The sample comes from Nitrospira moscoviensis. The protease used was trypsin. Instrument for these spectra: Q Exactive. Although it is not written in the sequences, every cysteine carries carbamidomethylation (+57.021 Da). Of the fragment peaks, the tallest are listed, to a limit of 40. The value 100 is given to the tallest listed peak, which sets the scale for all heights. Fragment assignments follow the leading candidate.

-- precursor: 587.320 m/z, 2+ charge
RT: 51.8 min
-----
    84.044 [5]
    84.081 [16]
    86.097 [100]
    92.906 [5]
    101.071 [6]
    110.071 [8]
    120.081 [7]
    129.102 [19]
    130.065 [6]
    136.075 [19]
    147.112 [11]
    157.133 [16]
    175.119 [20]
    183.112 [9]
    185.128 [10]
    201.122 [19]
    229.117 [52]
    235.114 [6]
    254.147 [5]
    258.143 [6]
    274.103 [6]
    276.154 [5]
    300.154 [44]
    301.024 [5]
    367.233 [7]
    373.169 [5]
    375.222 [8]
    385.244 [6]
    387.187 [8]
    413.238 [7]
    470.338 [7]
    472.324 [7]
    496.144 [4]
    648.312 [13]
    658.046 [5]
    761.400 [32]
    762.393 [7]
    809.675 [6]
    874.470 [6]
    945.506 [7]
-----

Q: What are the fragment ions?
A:
- 147.112: y1 +K
- 276.154: y2 +E
- 375.222: y3 +V
- 648.312: y6 +SDA
- 761.400: y7 +L
- 229.117: b2 +LD
- 300.154: b3 +A
- 413.238: b4 +I
- 129.102: y1-H2O
- 258.143: y2-H2O
- 201.122: a2
- 385.244: a4
- 157.133: int AI-CO
- 185.128: int AI
- 274.103: int SDA
- 373.169: int SDAV
- 387.187: int LSDA
- 84.044: imm(E-H2O)
- 84.081: imm(K-NH3)
- 86.097: imm(L/I)

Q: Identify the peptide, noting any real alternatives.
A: LDAILSDAVEK
Confidence: 0.99

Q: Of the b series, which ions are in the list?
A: b2, b3 and b4.

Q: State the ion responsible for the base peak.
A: The annotation at m/z 86.097 is imm(L/I), which stands for the immonium ion of leucine or isoleucine.